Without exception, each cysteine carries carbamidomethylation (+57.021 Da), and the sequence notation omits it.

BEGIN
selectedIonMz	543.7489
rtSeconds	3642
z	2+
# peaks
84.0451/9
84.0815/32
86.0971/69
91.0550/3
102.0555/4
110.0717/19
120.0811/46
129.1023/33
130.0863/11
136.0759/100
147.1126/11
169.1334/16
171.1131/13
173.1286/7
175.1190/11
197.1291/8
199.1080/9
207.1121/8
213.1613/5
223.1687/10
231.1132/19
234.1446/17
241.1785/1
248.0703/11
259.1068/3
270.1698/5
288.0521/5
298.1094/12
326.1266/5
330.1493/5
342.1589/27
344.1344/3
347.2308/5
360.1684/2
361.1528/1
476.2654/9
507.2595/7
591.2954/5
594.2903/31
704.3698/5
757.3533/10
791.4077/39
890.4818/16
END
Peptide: (pyro)-QFAYSCISK
Posterior probability: 99%
Backbone bonds with an ion: 7 of 8 | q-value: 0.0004 | Taxon: Arabidopsis thaliana | Observed mass: 1085.483 Da
Fragment matches:
84.05,a1
84.08,immonium K-NH3
86.10,immonium L/I
120.08,immonium F
129.10,y1-H2O
130.09,y1-NH3
136.08,immonium Y
147.11,y1
231.11,a2
234.14,y2
248.07,SC internal
259.11,b2
347.23,y3
361.15,SCI internal
507.26,y4
594.29,y5
757.35,y6

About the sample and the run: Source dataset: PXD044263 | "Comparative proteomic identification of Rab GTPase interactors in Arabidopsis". organism=Arabidopsis thaliana. Sample details: strain: Col-0; material: roots; treatment: naphthyl acetic acid; dose: 5 µM; time: 3 days after treatment (17 days growth); medium: 0.3x Murashige and Skoog, 1% sucrose, liquid; extract: anti-GFP co-immunoprecipitation of crosslinked microsomes. Protease: trypsin. For these measurements the instrument was Q Exactive.